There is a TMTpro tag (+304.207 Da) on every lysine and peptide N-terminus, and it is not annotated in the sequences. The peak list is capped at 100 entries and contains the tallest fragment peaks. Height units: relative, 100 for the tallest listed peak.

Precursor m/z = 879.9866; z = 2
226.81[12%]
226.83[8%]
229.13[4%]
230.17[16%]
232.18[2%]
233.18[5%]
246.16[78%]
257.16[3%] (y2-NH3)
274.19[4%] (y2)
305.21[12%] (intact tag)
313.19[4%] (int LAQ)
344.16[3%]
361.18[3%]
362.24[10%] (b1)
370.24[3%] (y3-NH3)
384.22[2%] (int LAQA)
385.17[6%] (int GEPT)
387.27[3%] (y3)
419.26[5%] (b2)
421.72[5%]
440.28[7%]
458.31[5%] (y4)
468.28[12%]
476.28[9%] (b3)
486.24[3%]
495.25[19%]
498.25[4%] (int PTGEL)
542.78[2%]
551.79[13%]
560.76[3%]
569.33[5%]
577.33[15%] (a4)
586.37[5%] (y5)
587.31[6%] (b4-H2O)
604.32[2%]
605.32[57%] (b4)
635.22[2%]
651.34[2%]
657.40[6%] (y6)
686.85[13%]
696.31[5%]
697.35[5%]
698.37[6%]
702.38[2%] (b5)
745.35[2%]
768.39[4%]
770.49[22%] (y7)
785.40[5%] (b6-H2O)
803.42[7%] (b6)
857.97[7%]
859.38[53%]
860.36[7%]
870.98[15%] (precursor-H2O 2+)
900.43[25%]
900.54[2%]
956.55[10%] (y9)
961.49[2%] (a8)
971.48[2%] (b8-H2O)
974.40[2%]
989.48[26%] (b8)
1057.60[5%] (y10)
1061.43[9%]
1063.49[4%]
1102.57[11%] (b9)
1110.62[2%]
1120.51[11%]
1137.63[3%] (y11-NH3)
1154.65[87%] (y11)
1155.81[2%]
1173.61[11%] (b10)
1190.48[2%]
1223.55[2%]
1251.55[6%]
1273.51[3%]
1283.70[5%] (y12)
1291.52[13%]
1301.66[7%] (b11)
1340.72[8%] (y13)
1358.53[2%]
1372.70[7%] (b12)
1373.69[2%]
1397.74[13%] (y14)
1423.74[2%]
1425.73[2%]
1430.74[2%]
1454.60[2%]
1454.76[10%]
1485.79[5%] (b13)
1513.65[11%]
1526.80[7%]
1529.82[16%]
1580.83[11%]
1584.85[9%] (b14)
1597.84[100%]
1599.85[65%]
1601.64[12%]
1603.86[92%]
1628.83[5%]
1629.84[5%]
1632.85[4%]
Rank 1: GGGEPTGELAQALVR (tentative, 50%); or GGGEPTGELAQAIVR (tentative, 50%)
Neutral mass: 1757.959 Da
Another precursor seems to contribute: YTESDYGMFDAR (2+), giving y2 (246.16); y3 (361.18); b2 (569.33); y6 (696.31); b3 (698.37); y7 (859.38); b5 (900.43); y8 (974.40); y9 (1061.43); b6 (1063.49); b7 (1120.51); y10 (1190.48); b8 (1251.55); y11 (1291.52); b10 (1513.65)

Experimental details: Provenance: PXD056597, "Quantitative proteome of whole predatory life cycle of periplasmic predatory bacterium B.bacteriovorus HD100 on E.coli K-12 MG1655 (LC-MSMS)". Sample source (organism): Bdellovibrio bacteriovorus HD100. Recorded for this sample: strain: HD100 and K-12 MG1655; material: cell pellet; genotype: wild type; medium: Ca/HEPES buffer. The sample was digested using trypsin. The experiment used Orbitrap Fusion Lumos as its mass spectrometer.